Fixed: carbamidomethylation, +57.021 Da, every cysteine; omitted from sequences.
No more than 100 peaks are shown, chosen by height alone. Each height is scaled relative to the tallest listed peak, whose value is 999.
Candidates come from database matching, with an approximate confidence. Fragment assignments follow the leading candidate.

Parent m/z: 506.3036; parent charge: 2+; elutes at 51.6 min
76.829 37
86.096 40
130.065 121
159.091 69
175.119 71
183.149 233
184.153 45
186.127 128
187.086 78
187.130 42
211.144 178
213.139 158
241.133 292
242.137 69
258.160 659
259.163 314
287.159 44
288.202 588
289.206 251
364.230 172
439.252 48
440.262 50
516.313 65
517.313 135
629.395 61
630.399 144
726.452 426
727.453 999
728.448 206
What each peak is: 86.096 Imm-L/I | 159.091 Imm-W | 175.119 y1 | 183.149 int(PL-CO) | 184.153 int(PL-CO) iso1 | 211.144 int(PL) | 258.160 a2 | 288.202 y2 | 289.206 y2 iso1 | 439.252 int(PLLD) | 516.313 y4 | 629.395 y5 | 726.452 y6
Sequences that fit:
- WVPLLDIR - high
PTMs: none | Elemental formula: C49H78N12O11 | Theoretical neutral mass: 1010.5913 Da | Intensity explained: 48% | Cleavages seen: 5 of 7 | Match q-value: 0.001 | Protein match: Polyphosphate glucokinase (RAM_13220, A0A9R0NUY5) | Organism: Amycolatopsis mediterranei | Order taken from the database: W1-V2, L5-D6

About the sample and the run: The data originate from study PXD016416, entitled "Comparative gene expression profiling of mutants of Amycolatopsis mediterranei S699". Taxon: Amycolatopsis mediterranei S699. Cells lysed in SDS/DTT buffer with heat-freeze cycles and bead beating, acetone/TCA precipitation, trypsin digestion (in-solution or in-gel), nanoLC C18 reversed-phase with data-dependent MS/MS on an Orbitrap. Conditions of this sample: material: cells. Peptides were generated by digestion with trypsin. Mass spectrometer used: Q Exactive.